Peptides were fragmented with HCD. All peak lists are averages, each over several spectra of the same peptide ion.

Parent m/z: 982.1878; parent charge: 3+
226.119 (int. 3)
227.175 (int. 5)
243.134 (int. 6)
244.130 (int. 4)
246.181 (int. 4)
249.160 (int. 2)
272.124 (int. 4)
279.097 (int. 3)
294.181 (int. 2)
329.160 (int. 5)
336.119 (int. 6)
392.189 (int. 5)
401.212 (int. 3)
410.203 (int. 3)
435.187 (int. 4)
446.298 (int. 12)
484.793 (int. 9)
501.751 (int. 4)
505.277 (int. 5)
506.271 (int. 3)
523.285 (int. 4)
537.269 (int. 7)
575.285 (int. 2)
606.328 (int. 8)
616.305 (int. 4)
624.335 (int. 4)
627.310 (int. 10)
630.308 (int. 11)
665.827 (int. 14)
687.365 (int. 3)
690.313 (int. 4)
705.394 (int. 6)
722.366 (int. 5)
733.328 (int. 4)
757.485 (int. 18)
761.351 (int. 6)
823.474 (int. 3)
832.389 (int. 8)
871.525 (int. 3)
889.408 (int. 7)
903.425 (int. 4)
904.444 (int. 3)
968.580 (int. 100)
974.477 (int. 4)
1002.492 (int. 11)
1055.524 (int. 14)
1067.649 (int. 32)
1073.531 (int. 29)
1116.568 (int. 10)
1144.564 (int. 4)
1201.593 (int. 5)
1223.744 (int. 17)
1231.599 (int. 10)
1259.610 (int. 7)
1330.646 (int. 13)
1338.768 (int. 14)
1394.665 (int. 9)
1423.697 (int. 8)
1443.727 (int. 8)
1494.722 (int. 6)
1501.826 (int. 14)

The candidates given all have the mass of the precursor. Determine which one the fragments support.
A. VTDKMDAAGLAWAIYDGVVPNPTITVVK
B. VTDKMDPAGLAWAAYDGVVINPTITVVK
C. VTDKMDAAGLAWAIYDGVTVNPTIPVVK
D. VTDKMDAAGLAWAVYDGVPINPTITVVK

A

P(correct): 0.99
Ion assignments: 244.130 = int(DK), 246.181 = y2, 272.124 = int(DGV), 279.097 = int(YD), 329.160 = int(AWA), 336.119 = int(YDG), 410.203 = int(PNPT), 435.187 = int(YDGV), 446.298 = y4, 484.793 = y9^2, 501.751 = b10^2, 523.285 = int(PNPTI), 537.269 = b11^2, 575.285 = b5, 624.335 = int(PNPTIT), 630.308 = b12^2, 665.827 = b13^2, 690.313 = b6, 722.366 = b14^2, 757.485 = y7, 761.351 = b7, 832.389 = b8, 871.525 = y8, 889.408 = b9, 968.580 = y9, 1002.492 = b10, 1055.524 = b11-H2O, 1067.649 = y10, 1073.531 = b11, 1223.744 = y12, 1231.599 = a12, 1259.610 = b12, 1330.646 = b13, 1338.768 = y13, 1443.727 = b14, 1501.826 = y14